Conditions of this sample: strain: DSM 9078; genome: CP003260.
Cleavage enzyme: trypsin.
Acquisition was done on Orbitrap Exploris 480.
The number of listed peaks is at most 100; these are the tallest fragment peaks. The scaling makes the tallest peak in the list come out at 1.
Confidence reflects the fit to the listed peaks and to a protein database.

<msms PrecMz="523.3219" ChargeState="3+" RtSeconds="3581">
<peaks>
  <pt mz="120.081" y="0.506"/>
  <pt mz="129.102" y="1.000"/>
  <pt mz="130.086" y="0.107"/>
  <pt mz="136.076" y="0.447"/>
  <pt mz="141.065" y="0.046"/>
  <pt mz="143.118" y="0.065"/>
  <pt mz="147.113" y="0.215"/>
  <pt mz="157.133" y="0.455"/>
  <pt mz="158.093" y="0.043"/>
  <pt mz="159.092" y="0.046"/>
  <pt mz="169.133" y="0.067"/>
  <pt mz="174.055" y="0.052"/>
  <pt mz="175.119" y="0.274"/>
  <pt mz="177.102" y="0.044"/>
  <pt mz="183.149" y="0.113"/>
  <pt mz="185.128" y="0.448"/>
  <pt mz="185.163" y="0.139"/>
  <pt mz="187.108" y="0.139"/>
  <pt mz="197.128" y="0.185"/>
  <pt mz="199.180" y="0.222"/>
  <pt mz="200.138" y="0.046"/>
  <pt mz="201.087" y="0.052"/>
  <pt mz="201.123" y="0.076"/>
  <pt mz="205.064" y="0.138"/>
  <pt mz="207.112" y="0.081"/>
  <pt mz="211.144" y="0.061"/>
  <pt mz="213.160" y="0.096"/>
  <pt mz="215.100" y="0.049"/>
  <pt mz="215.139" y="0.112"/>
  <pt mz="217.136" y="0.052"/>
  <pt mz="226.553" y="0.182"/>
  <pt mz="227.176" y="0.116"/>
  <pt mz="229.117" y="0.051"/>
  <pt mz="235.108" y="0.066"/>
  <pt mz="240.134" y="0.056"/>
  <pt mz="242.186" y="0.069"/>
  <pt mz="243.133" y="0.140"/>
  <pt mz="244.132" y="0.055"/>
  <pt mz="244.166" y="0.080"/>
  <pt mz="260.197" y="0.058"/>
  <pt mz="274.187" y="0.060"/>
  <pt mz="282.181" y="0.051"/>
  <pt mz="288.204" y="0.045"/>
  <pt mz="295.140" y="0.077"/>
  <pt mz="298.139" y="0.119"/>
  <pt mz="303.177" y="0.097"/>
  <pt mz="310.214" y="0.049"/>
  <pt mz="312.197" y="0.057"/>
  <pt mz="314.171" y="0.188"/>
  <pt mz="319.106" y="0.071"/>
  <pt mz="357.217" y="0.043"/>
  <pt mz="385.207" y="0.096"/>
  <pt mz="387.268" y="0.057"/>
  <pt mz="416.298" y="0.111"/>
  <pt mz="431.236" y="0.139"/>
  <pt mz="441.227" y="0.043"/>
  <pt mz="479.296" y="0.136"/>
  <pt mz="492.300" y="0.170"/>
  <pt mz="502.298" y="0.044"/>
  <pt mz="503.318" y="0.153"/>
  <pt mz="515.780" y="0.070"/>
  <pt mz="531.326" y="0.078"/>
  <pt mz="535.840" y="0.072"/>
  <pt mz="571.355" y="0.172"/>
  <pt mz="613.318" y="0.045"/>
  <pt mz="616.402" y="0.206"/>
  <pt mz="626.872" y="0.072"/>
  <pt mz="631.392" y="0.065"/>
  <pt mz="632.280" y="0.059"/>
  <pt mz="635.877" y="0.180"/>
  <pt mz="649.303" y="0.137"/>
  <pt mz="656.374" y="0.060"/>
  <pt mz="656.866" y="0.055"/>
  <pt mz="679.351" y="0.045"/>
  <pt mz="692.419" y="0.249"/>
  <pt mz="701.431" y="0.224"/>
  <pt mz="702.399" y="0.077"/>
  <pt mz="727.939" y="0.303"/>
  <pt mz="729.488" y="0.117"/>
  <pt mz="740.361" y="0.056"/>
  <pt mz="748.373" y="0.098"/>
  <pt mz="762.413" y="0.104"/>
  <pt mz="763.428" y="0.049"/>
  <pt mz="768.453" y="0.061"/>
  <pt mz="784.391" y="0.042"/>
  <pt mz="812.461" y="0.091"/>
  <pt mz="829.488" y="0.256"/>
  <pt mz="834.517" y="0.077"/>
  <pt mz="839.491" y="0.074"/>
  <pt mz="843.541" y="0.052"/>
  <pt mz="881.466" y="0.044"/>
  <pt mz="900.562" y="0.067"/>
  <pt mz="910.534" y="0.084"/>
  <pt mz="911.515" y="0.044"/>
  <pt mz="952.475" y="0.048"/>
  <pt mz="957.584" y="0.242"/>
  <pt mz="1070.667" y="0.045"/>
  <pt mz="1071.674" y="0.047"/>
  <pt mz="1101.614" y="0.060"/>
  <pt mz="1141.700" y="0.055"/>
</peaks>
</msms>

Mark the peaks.
y1 +R = 175.119 | y2 +I = 288.204 | y3 +K = 416.298 | y4 +D = 531.326 | y6 +GI = 701.431 | y7 +Q = 829.488 | y8 +K = 957.584 | y8++ = 479.296 | y9 +I = 1070.667 | y9++ = 535.840 | y10 +A = 1141.700 | y10++ = 571.355 | y11++ +E = 635.877 | y12++ +L = 692.419 | y13++ +A = 727.939 | b2 +IA = 185.128 | y1-NH3 = 158.093 | y3-NH3++ = 200.138 | y7-NH3 = 812.461 | y11-H2O++ = 626.872 | a2 = 157.133 | ALE internal = 314.171 | ALEA internal = 385.207 | y9 isotope = 1071.674

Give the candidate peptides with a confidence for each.
IALEAIKQGIDKIR (secure)

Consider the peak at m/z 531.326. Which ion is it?
m/z 531.326 represents y4, namely the last 4 residues (DKIR), charge 1+.